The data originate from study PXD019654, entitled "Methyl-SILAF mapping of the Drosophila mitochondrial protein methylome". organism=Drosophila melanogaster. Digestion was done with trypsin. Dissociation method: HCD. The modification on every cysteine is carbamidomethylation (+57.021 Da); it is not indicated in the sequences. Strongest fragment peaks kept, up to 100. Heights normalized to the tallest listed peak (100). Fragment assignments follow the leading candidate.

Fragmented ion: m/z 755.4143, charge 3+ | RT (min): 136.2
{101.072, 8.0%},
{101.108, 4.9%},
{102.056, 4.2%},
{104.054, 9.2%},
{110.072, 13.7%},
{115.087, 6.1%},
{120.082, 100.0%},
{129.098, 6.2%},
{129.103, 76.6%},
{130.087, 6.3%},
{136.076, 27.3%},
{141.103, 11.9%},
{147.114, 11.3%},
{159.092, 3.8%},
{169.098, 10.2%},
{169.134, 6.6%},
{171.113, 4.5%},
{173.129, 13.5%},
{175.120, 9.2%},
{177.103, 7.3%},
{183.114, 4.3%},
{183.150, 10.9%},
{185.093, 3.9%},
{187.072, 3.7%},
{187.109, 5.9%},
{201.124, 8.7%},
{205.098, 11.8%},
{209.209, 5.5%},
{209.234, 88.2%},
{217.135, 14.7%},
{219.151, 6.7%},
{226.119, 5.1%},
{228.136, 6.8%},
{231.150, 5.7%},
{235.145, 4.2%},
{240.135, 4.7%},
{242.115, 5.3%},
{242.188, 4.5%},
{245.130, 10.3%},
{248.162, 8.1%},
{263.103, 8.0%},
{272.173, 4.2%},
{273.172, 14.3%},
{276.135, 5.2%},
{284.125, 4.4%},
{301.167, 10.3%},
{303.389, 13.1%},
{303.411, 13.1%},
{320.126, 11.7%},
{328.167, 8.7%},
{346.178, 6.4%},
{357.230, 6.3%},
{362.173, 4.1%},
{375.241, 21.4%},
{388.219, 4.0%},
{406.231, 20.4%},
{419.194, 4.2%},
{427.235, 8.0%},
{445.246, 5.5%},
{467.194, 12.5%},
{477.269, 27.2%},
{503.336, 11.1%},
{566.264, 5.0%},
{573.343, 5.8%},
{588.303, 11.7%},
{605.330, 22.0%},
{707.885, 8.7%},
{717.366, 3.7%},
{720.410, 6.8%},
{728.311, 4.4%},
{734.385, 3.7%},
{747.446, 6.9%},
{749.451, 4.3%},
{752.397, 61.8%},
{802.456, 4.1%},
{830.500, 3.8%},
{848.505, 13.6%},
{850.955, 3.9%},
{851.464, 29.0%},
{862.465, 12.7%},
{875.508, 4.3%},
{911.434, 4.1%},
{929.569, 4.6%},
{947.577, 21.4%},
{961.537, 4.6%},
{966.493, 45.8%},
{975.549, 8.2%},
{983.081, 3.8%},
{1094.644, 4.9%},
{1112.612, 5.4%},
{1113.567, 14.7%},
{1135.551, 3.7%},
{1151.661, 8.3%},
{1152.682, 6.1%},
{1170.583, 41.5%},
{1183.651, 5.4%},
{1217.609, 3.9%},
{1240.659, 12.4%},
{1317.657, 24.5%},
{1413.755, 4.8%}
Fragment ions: 147.11 [y1] | 248.16 [y2] | 406.23 [y4] | 477.27 [y5] | 605.33 [y6] | 752.40 [y7] | 851.46 [y8] | 966.49 [y9] | 1113.57 [y10] | 1170.58 [y11] | 1317.66 [y12] | 375.24 [b3] | 503.34 [b4] | 848.51 [b7] | 947.58 [b8] | 1094.64 [b9] | 1151.66 [b10] | 1413.76 [b12] | 129.10 [y1-H2O] | 130.09 [y1-NH3] | 388.22 [y4-H2O] | 588.30 [y6-NH3] | 734.39 [y7-H2O] | 357.23 [b3-H2O] | 830.50 [b7-H2O] | 929.57 [b8-H2O] | 101.11 [a1] | 173.13 [internal-TV-CO] | 177.10 [internal-FG-CO] | 183.11 [internal-TV-H2O] | 201.12 [internal-TV] | 205.10 [internal-FG] | 217.14 [internal-PF-CO] | 245.13 [internal-PF] | 263.10 [internal-FD] | 276.14 [internal-FQ] | 320.13 [internal-GFD] | 328.17 [internal-PFT-H2O] | 346.18 [internal-PFT] | 362.17 [internal-FDV] | 419.19 [internal-GFDV] | 445.25 [internal-PFTV] | 467.19 [internal-FGFD] | 101.07 [imm. Q] | 120.08 [imm. F]
Best match: KFVKPFTVFGFDVFQAGTTK, almost certain
Chemical formula: C111H162N24O27 | Share of listed intensity explained: 62% | Bond coverage: 14 of 19 | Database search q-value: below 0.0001 | Source protein: RH47216p (CG10220, A1Z9W2) | Residues: 88-107